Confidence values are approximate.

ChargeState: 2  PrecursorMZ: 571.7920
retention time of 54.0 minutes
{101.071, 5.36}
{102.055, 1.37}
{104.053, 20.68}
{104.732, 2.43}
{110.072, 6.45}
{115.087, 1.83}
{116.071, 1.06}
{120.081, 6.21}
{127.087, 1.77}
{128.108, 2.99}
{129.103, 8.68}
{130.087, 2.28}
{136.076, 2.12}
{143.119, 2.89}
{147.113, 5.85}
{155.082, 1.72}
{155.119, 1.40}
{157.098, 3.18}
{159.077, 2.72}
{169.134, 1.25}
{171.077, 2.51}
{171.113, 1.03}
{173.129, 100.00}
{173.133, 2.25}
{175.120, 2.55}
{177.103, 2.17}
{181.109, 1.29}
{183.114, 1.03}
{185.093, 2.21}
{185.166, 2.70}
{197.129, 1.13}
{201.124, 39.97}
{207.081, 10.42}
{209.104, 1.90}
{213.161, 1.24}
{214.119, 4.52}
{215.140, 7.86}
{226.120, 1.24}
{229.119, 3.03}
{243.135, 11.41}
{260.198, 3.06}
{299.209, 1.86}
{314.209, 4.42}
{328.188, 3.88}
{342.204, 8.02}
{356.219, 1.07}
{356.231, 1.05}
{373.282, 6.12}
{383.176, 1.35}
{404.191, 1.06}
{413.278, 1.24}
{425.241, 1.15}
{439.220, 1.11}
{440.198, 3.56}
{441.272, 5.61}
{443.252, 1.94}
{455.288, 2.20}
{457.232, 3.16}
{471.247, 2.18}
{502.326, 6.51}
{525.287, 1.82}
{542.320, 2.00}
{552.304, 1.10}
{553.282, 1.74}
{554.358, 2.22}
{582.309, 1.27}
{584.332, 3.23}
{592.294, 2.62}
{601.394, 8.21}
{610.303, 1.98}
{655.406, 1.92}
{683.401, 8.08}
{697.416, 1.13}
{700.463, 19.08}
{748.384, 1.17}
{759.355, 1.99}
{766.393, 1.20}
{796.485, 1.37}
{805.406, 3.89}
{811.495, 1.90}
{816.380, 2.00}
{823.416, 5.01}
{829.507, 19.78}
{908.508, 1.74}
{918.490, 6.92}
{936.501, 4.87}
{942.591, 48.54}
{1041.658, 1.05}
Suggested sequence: GVGLGPGPMGLMG (probable)
Chemical formula: C49H83N13O14S2; Precursor error: +6.2 ppm; Intensity explained: 15%; Source protein: Collagen type I alpha 2 chain (COL1A2, A0A8C8XMR9); Protein positions: 86-98; Measured neutral mass: 1141.569 Da; Specificity: one end was not made by the enzyme
Ion assignments: y_2 = 207.081 | y_8 = 759.355 | y_9 = 816.380 | b_2 = 157.098 | b_3 = 214.119 | b_9 = 766.393 | b_10 = 823.416 | b_11 = 936.501 | b_9-H2O = 748.384 | b_10-H2O = 805.406 | b_11-H2O = 918.490 | a_2 = 129.103 | a_11 = 908.508 | Imm-M = 104.053

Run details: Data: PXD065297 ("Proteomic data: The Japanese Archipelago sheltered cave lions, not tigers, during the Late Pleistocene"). Large felid subfossils from the Japanese Archipelago, long assumed to be tigers, were examined by ancient DNA, palaeoproteomics and radiocarbon dating to resolve their identity. Palaeoproteomics checked ancient bone peptides for lion- or tiger-diagnostic variants, using reference proteomes generated from bones of a modern museum lion and tiger; these runs are the modern reference specimens. Sample conditions: organism: Panthera leo; material: bone; setting: modern museum specimen; extract: ammonium bicarbonate extraction, trypsin digestion. Digestion: trypsin. The measurements used Orbitrap Exploris 480 as the mass spectrometer and HCD for fragmentation.